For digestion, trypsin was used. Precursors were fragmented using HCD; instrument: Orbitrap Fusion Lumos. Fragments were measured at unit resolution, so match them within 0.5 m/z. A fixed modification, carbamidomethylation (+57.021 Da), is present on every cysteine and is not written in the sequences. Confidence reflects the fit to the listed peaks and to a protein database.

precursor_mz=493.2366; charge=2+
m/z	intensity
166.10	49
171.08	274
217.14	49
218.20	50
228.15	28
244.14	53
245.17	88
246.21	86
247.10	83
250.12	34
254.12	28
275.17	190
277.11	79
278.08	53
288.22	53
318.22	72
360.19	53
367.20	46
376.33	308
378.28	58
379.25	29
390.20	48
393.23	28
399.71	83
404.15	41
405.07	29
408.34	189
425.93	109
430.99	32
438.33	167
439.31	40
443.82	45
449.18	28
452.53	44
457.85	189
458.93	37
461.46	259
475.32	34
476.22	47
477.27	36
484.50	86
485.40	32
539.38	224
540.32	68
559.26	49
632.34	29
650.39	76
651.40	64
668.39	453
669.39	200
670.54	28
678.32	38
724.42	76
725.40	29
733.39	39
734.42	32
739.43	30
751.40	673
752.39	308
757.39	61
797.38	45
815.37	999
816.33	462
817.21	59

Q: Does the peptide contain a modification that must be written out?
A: Yes, it bears oxidation on M3.

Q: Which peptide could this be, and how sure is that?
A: {"AVM[Oxidation]ETYGAK": 0.99}

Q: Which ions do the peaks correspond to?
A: 171.08 (b2) | 218.20 (y2) | 275.17 (y3) | 318.22 (b3) | 408.34 (y7^2) | 438.33 (y4) | 439.31 (y4 isotope) | 457.85 (y8^2) | 484.50 (parent-H2O^2) | 539.38 (y5) | 540.32 (y5 isotope) | 650.39 (y6-H2O) | 668.39 (y6) | 669.39 (y6 isotope) | 797.38 (y7-H2O) | 815.37 (y7) | 816.33 (y7 isotope)

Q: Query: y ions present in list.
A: y2, y3, y4, y5, y6, y7 and y8.

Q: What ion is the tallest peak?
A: The identity of the m/z 815.37 peak is y7: the last 7 residues (METYGAK), charge 1+.

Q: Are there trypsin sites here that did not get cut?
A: Zero.

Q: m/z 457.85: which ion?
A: Ion: y8^2. m/z: 457.85. Corresponds to the last 8 residues (VMETYGAK), charge 2+.